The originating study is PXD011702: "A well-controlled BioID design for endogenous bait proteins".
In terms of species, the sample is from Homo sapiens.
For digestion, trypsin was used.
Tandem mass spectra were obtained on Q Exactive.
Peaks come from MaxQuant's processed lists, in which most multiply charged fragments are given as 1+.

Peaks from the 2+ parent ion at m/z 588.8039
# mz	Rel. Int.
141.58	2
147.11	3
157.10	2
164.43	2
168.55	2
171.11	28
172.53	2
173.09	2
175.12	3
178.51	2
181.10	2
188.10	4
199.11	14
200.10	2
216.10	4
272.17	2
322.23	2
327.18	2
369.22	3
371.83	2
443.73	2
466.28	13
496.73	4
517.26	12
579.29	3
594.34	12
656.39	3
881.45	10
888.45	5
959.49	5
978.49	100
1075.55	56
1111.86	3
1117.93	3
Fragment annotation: 175.12 (y1 +R) | 272.17 (y2 +P) | 369.22 (y3 +P) | 466.28 (y4 +P) | 594.34 (y5 +Q) | 881.45 (y8 +TAD) | 978.49 (y9 +P) | 1075.55 (y10 +P) | 199.11 (b2 +TP) | 181.10 (b2-H2O) | 171.11 (a2) | 173.09 (int(TA))
Best candidate: TPPTADQPPPR [confident]
Formula: C51H81N15O17
Calculated monoisotopic mass: 1175.5935 Da
Intensity explained: 79%
Bond coverage: 8 of 10
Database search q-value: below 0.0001
Protein: Myocardin-related transcription factor B (MRTFB, Q9ULH7)
Residues: 234-244
Organism: Homo sapiens
Order not fixed by the main ion series: T4-D6